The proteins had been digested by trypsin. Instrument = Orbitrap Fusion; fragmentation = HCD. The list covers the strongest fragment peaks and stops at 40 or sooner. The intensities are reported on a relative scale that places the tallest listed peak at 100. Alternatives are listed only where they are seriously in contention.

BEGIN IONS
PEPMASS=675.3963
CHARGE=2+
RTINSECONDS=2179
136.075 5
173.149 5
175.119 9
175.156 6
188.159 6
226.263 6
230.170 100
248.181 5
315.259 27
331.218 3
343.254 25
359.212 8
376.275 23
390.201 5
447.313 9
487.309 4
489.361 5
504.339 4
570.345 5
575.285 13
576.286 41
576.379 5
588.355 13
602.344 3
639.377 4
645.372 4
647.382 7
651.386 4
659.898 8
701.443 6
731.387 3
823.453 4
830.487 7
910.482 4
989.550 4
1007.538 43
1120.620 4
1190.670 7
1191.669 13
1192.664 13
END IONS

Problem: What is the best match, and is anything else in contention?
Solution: (tmt)-IPSSC(cam)SLK(tmt)
Match confidence: 98%

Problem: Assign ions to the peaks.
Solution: 376.28 -> y1; 489.36 -> y2; 823.45 -> y5; 910.48 -> y6; 1007.54 -> y7; 343.25 -> b1; 315.26 -> a1; 230.17 -> cleaved tag

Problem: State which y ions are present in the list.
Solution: y1, y2, y5, y6 and y7.

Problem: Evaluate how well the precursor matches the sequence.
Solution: m/z (calc) = 675.3968; error = -0.7 ppm.

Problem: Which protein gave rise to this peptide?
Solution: Mothers against decapentaplegic homolog 5 (SMAD5, Q99717), residues 374 to 381.

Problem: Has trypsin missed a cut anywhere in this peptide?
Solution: Missed sites: 0.